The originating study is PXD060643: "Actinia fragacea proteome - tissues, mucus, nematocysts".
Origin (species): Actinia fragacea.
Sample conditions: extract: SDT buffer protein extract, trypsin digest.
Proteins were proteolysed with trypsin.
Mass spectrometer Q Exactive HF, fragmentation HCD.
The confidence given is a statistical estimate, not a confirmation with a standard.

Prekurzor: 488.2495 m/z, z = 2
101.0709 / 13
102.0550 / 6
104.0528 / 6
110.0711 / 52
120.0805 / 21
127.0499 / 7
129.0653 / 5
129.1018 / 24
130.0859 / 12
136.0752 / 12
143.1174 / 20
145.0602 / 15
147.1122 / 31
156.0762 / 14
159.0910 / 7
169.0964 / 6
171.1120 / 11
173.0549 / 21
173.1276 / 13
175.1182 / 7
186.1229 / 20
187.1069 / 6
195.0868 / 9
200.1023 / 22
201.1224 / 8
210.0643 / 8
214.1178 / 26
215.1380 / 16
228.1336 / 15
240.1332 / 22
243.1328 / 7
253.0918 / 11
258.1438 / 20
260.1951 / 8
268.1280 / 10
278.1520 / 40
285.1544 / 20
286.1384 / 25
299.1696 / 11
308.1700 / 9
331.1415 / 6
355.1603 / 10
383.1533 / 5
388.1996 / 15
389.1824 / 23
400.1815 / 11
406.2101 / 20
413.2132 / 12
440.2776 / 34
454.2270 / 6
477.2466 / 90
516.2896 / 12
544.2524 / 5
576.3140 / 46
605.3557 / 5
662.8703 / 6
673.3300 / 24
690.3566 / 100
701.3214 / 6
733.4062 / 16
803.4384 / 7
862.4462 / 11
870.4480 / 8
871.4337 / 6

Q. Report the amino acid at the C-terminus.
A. K, lysine.

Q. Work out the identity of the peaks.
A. 690.3566 (y6), 477.2466 (y4), 576.3140 (y5), 278.1520 (y2), 147.1122 (y1), 214.1178 (int(NV)), 286.1384 (b3), 129.1018 (y1-H2O), 673.3300 (y6-NH3), 389.1824 (y3-NH3), 200.1023 (int(AQ)), 173.0549 (b2), 285.1544 (int(GLN)), 258.1438 (a3), 406.2101 (y3), 186.1229 (int(NV-CO)), 143.1174 (int(GL-CO)), 388.1996 (y3-H2O), 228.1336 (int(LN)), 145.0602 (a2), 101.0709 (immonium Q), 130.0859 (y1-NH3), 413.2132 (int(NVAQ)), 171.1120 (int(GL)), 400.1815 (b4), 299.1696 (int(VAQ)), 268.1280 (b3-H2O), 803.4384 (y7), 104.0528 (immonium M), 331.1415 (int(AQM)), 383.1533 (b4-NH3)

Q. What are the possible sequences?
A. {"DGLNVAQMK": 0.99}